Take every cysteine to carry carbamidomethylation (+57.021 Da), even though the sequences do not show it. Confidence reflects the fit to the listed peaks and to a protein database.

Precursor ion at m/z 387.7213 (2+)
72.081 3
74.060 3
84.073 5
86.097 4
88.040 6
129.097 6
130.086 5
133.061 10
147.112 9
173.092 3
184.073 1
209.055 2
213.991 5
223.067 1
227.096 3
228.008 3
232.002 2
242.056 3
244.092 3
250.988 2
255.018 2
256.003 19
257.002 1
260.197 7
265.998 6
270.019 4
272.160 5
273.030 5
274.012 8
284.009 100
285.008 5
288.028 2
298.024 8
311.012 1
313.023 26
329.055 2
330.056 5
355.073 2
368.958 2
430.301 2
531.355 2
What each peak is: 72.08 (Imm-V), 74.06 (Imm-T), 86.10 (Imm-L/I), 88.04 (a1), 130.09 (y1-NH3), 147.11 (y1), 244.09 (b2), 260.20 (y2), 430.30 (y4)
Sequence: DQTAVIK
Confidence: 90%
Formula: C33H59N9O12 | Calculated monoisotopic mass: 773.4283 Da | Mass error: -0.3 ppm | Share of listed intensity explained: 14% | Bond coverage: 4 of 6 | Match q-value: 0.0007 | Protein's organism: Streptococcus pneumoniae | Precursor neutral mass: 773.428 Da | Residues the ladder does not order: D1-Q2, A4-V5

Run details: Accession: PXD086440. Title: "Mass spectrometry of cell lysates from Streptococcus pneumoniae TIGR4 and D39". The study covers Streptococcus pneumoniae TIGR4 and Streptococcus pneumoniae D39. The digesting enzyme was trypsin. The mass spectrometer was Q Exactive HF.